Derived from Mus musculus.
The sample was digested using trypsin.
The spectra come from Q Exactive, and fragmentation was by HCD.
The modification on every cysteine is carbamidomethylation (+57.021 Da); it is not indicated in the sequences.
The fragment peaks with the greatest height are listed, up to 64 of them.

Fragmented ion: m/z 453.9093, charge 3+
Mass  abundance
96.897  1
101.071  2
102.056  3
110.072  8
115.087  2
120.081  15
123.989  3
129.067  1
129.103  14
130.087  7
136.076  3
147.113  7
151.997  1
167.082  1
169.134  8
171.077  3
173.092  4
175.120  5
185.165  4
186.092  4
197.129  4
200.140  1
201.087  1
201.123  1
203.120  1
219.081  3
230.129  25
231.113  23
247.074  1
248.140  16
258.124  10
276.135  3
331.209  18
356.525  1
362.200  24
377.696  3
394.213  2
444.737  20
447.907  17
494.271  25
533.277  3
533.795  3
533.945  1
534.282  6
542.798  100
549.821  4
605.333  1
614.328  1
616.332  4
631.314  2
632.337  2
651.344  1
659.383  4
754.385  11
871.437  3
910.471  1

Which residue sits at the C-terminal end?
R, that is, arginine.

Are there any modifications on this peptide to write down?
No, none to report.

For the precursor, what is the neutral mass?
Subtract 1.00728 from the m/z and multiply the result by 3: 1358.706 Da.

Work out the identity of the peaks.
y1 175.12 | y3 331.21 | y6 631.31 | y7^2 394.21 | y8^2 444.74 | y9^2 494.27 | y10^2 542.80 | y10^3 362.20 | y11^2 616.33 | b2 276.14 | y8-NH3 871.44 | y10-H2O^2 533.80 | y10-NH3^2 534.28 | b2-H2O 258.12 | a1 101.07 | a2 248.14 | precursor-H2O^3 447.91 | internal-PV-CO 169.13 | internal-PV 197.13 | internal-VT 201.12 | Imm-F 120.08

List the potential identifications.
QFPVTRGQDVGR, probability 99%